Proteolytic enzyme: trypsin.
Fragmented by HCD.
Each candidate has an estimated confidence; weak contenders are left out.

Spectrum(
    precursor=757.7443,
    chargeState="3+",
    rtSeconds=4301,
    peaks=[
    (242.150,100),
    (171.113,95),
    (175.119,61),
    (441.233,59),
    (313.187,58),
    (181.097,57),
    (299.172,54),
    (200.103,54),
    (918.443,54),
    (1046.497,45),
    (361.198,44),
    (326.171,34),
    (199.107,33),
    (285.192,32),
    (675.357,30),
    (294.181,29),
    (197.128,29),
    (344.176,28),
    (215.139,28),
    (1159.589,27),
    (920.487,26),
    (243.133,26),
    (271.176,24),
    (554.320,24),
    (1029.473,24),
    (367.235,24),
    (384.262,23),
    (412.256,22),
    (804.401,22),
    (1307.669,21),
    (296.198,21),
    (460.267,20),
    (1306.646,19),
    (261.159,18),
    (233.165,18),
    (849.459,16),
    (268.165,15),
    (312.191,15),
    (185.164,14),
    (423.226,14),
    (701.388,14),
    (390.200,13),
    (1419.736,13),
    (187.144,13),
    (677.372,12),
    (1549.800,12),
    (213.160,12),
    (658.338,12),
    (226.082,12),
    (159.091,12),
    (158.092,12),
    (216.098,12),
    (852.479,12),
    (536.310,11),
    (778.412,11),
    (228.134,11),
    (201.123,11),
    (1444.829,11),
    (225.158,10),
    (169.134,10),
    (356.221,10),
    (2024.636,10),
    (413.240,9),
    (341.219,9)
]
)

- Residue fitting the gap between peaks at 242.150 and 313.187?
  The gap is 71.037, which matches alanine (A), residue mass 71.037.

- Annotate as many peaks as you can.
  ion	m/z
y1 +R	175.119
y2 +W	361.198
y3 +V	460.267
y5 +NT	675.357
y6 +E	804.401
y7 +N	918.443
y8 +Q	1046.497
y9 +L	1159.589
y10 +F	1306.646
y11 +L	1419.736
b2 +LG	171.113
b3 +A	242.150
b4 +A	313.187
b5 +V	412.256
b9	852.479
y1-NH3	158.092
y2-NH3	344.176
y8-NH3	1029.473
a4	285.192
a5	384.262
int VP-CO	169.134
int PT-H2O	181.097
int TI-CO	187.144
int VP	197.128
int PT	199.107
int GAA	200.103
int TV	201.123
int TI	215.139
int NT	216.098
int LF-CO	233.165
int IE	243.133
int LF	261.159
int AVP	268.165
int PTI-H2O	294.181
int GAAV	299.172
int PTI	312.191
int IEL	356.221
int ELF	390.200
int PTIE	441.233
int PTIEL	554.320
int PTIELF	701.388
imm(W)	159.091

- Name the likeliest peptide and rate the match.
  LGAAVPTIELFLQNENTVWR
Conf.: 99%